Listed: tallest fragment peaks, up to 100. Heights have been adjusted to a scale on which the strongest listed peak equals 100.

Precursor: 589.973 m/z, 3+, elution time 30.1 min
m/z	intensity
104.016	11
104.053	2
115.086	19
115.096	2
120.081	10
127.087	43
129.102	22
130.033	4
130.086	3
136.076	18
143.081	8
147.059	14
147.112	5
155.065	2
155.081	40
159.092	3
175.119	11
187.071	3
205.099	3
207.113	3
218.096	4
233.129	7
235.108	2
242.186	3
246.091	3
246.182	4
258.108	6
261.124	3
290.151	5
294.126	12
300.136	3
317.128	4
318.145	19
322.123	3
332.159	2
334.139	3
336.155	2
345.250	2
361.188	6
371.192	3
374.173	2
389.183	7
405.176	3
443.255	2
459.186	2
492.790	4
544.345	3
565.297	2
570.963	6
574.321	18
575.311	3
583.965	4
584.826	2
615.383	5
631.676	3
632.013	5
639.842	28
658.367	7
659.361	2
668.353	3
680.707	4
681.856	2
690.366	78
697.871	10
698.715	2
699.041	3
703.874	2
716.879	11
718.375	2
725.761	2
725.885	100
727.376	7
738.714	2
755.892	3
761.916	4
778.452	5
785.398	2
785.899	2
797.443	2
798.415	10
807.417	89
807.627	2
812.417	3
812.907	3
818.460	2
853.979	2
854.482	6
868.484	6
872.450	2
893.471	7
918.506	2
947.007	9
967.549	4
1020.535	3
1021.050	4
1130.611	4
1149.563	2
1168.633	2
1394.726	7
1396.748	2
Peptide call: GPYATMYVARPWTVR (prob. 99%)
Theoretical neutral mass: 1766.8926 Da
Backbone bonds with an ion: 10 of 14
Source protein: methylmalonyl-CoA mutase (Amuc_1983, B2UNS8)
Residues: 64-78
Annotation: 175.119 [y_1] | 658.367 [y_5] | 443.255 [y_7(2+)] | 492.790 [y_8(2+)] | 574.321 [y_9(2+)] | 639.842 [y_10(2+)] | 690.366 [y_11(2+)] | 725.885 [y_12(2+)] | 807.417 [y_13(2+)] | 570.963 [y_14(3+)] | 155.081 [b_2] | 318.145 [b_3] | 389.183 [b_4] | 797.443 [y_6-NH3] | 868.484 [y_7-NH3] | 967.549 [y_8-NH3] | 1130.611 [y_9-NH3] | 681.856 [y_11-NH3(2+)] | 716.879 [y_12-H2O(2+)] | 798.415 [y_13-H2O(2+)] | 300.136 [b_3-H2O] | 127.087 [a_2] | 290.151 [a_3] | 361.188 [a_4] | 583.965 [p-H2O(3+)] | 207.113 [int(YA-CO)] | 233.129 [int(PY-CO)] | 235.108 [int(YA)] | 261.124 [int(PY)] | 332.159 [int(PYA)] | 336.155 [int(YAT)] | 104.053 [imm(M)] | 136.076 [imm(Y)] | 159.092 [imm(W)]

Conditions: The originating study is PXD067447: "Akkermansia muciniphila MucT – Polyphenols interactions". The specimen is from Akkermansia muciniphila ATCC BAA-835. Sample details: strain: MucT (ATCC BAA-835); material: cells; medium: basal medium; treatment: vehicle control; time: 12 h. Digestion: trypsin. Setup: Orbitrap Exploris 480, HCD.